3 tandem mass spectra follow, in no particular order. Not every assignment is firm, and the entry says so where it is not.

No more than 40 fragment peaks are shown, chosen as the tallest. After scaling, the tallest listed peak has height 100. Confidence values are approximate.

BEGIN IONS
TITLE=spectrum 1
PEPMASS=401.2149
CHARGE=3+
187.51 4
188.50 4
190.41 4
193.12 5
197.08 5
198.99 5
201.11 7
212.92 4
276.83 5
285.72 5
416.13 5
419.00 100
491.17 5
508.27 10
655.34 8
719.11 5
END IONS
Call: none found

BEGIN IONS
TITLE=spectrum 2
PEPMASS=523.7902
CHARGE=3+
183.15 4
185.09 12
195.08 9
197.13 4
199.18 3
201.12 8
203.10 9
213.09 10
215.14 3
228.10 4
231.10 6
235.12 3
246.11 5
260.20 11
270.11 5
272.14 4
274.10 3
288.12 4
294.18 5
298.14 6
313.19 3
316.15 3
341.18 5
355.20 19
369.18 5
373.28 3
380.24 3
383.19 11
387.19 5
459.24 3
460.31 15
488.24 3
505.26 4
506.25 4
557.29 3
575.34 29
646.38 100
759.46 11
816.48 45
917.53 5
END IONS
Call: no reliable match

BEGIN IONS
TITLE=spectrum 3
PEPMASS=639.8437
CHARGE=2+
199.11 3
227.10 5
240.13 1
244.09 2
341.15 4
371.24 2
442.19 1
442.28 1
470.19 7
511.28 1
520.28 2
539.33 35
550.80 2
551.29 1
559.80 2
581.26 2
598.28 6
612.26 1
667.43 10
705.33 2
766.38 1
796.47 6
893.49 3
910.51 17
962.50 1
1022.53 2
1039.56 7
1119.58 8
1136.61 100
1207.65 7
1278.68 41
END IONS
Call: unassigned

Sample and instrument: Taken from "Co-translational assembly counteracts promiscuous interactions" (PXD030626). Sample source (organism): Saccharomyces cerevisiae. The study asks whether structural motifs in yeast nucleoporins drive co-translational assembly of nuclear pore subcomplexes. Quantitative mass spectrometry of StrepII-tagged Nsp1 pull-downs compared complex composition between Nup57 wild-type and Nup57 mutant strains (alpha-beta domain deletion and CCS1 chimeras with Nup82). The digest was prepared with trypsin. Data were collected on Orbitrap Fusion Lumos. These are deconvoluted peaks, so an ion of higher charge, the precursor included, can appear at its 1+ m/z.